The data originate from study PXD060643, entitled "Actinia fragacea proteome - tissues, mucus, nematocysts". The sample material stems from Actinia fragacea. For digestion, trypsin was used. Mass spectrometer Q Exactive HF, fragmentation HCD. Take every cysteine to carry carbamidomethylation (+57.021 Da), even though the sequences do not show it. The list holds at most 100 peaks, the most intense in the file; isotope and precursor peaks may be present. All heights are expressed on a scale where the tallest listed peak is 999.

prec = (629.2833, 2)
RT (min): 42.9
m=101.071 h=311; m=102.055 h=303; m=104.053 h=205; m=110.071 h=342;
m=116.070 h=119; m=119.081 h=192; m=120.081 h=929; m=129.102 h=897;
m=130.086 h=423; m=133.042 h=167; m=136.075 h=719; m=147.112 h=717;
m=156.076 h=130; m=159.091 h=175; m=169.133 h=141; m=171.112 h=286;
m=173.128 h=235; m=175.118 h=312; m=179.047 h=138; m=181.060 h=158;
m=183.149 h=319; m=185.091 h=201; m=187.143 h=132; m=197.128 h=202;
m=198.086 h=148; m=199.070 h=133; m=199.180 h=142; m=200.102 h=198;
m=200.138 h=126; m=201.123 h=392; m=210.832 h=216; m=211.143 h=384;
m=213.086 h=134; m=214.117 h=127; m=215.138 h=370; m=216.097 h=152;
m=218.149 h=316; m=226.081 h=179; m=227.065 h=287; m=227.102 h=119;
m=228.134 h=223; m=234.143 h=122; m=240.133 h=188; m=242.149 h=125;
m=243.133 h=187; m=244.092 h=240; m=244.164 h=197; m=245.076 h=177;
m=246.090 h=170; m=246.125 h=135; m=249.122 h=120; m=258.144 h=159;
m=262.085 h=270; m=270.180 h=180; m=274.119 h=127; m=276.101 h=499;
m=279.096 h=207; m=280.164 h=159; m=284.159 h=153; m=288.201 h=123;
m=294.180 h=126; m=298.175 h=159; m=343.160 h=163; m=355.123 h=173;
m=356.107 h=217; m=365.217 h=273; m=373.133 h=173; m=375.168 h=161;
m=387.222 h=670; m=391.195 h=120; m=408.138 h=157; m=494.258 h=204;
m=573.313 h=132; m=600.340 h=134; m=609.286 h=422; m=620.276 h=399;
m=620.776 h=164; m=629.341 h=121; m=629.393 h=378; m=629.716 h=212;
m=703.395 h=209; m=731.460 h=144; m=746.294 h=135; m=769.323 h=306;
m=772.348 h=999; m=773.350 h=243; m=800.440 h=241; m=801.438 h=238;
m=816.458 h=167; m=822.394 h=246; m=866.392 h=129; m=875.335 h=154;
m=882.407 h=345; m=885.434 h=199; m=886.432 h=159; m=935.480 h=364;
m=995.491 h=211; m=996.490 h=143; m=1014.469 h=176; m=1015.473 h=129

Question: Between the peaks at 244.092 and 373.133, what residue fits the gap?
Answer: A difference of 129.041 is observed; it matches glutamate (E), residue mass 129.043.

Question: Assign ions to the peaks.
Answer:
- y1, 147.112
- y2, 218.149
- y3, 365.217
- y4, 494.258
- y5, 609.286
- y6, 772.348
- y7, 885.434
- y8, 1014.469
- b2, 244.092
- b3, 373.133
- y1-H2O, 129.102
- y1-NH3, 130.086
- y2-H2O, 200.138
- y2-NH3, 201.123
- b2-H2O, 226.081
- b2-NH3, 227.065
- b3-H2O, 355.123
- b3-NH3, 356.107
- b6-H2O, 746.294
- b7-H2O, 875.335
- a1, 101.071
- a2, 216.097
- parent-H2O++, 620.276
- internal YDE, 408.138
- Imm-E, 102.055
- Imm-F, 120.081
- Imm-Y, 136.075
- parent-H2O++ M+1, 620.776
- y6 M+1, 773.350
- y7 M+1, 886.432
- y8 M+1, 1015.473

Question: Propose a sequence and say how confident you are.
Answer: QDEIYDEFAK, 99%

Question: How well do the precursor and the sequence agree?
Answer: The expected m/z is 629.2853, making the error -3.2 ppm.